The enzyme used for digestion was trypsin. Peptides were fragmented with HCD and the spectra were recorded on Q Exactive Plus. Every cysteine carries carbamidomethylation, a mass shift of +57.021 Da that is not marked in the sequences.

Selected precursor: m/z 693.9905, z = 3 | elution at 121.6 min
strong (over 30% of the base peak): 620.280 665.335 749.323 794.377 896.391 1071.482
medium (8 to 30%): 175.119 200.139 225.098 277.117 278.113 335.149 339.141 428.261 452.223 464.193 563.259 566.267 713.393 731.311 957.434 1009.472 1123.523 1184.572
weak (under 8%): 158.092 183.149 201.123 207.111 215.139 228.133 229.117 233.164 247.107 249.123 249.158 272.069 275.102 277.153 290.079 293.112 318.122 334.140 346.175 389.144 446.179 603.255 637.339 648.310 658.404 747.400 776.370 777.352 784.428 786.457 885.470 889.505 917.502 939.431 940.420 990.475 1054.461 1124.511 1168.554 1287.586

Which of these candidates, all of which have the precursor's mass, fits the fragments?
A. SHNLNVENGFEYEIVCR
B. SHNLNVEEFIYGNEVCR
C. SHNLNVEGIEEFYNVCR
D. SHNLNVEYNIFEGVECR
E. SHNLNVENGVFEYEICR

Candidate D, SHNLNVEYNIFEGVECR.

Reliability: 0.99
Fragment matches: 158.092 = y1-NH3 | 175.119 = y1 | 200.139 = int(NL-CO) | 201.123 = int(VE-CO) | 225.098 = b2 | 228.133 = int(NL) | 229.117 = int(VE) | 249.123 = int(FE-CO) | 272.069 = int(EC-H2O) | 275.102 = int(EY-H2O) | 277.117 = int(FE) | 278.113 = int(YN) | 290.079 = int(EC) | 293.112 = int(EY) | 318.122 = y2-NH3 | 334.140 = int(FEG) | 335.149 = y2 | 339.141 = b3 | 446.179 = y3-H2O | 452.223 = b4 | 464.193 = y3 | 563.259 = y4 | 566.267 = b5 | 603.255 = y5-NH3 | 620.280 = y5 | 637.339 = a6 | 648.310 = b6-NH3 | 665.335 = b6 | 731.311 = y6-H2O | 749.323 = y6 | 776.370 = b7-H2O | 777.352 = b7-NH3 | 794.377 = b7 | 896.391 = y7 | 939.431 = b8-H2O | 940.420 = b8-NH3 | 957.434 = b8 | 1009.472 = y8 | 1054.461 = b9-NH3 | 1071.482 = b9 | 1123.523 = y9 | 1184.572 = b10